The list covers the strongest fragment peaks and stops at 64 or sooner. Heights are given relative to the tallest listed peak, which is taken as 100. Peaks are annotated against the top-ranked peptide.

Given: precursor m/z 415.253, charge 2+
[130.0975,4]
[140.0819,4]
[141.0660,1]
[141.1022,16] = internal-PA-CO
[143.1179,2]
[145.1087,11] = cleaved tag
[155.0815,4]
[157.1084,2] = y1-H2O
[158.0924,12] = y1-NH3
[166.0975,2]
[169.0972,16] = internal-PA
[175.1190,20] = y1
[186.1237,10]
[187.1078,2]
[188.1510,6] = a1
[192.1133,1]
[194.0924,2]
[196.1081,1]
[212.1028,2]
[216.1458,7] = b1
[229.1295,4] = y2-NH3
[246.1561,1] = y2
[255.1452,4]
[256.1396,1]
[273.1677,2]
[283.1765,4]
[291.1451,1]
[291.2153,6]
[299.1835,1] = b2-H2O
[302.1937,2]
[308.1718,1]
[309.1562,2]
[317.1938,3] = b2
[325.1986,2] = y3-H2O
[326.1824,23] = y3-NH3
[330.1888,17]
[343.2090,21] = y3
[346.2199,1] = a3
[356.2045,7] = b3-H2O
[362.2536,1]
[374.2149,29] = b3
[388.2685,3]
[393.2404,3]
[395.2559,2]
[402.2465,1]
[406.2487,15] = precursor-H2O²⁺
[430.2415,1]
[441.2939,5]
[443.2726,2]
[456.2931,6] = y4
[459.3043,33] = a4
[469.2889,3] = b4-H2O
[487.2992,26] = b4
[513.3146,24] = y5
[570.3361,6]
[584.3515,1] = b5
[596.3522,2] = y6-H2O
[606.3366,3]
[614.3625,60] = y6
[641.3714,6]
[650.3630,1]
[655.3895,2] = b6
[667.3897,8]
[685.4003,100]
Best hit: [+144.1021]-ATGIPAR (prob. 0.99)
PTMs: an iTRAQ 4-plex tag on the N-terminus
Formula: C33[13C]3H64N11[15N]O10
Bonds covered: 6 of 6
Neutral mass: 828.491 Da

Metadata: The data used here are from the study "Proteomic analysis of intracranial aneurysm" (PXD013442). The sample is from Homo sapiens. Conditions of this sample: material: brain vessel tissue; groups in itraq mix: control and three intracranial aneurysm subgroups (pooled). Proteins were subjected to digestion with trypsin. Instrument: LTQ Orbitrap (fragmentation by HCD).